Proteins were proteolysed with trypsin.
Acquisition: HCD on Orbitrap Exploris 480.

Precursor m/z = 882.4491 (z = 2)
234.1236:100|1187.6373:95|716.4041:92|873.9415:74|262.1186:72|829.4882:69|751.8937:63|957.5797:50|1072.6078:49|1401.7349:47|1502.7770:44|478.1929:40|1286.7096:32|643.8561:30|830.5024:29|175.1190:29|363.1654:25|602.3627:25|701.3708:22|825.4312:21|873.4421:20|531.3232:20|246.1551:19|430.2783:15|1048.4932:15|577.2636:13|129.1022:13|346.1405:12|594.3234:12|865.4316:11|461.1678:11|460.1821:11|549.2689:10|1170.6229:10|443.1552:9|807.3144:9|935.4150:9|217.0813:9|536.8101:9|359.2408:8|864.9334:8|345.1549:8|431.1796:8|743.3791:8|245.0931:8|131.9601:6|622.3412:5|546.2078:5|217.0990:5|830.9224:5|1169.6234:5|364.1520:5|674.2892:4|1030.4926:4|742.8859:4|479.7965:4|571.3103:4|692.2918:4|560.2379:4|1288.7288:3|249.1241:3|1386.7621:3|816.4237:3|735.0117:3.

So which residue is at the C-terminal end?
Arginine, i.e. R.

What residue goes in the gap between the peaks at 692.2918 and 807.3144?
The residue mass of aspartate (D) is 115.0269, which matches the gap of 115.0226.

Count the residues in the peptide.
16 residues in total.

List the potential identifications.
NFTDVDDKINATALAR
Confidence in the match: confident

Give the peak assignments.
234.12 a2, 1187.64 y11, 716.40 y7, 873.94 precursor-NH3(2+), 262.12 b2, 829.49 y8, 751.89 y14(2+), 957.58 y9, 1072.61 y10, 1401.73 y13, 1502.78 y14, 478.19 b4, 1286.71 y12, 643.86 y12(2+), 175.12 y1, 363.17 b3, 602.36 y6, 701.37 y13(2+), 825.43 y15(2+), 873.44 precursor-H2O(2+), 531.32 y5, 246.16 y2, 430.28 y4, 1048.49 b9, 577.26 b5, 346.14 b3-NH3, 594.32 y11(2+), 461.17 b4-NH3, 460.18 b4-H2O, 549.27 a5, 1170.62 y11-NH3, 807.31 b7, 935.42 b8, 217.08 int. TD, 536.81 y10(2+), 359.24 y3, 345.15 b3-H2O, 431.18 int. TDVD, 743.38 y14-NH3(2+), 245.09 b2-NH3, 1169.62 y11-H2O, 364.15 int. FTD, 1030.49 b9-H2O, 742.89 y14-H2O(2+), 692.29 b6, 560.24 b5-NH3, 249.12 int. FT, 816.42 y15-H2O(2+)

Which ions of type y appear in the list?
y1, y2, y3, y4, y5, y6, y7, y8, y9, y10, y11, y12, y13, y14 and y15.

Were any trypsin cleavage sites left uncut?
Cleavage was missed after K8, for a total of 1.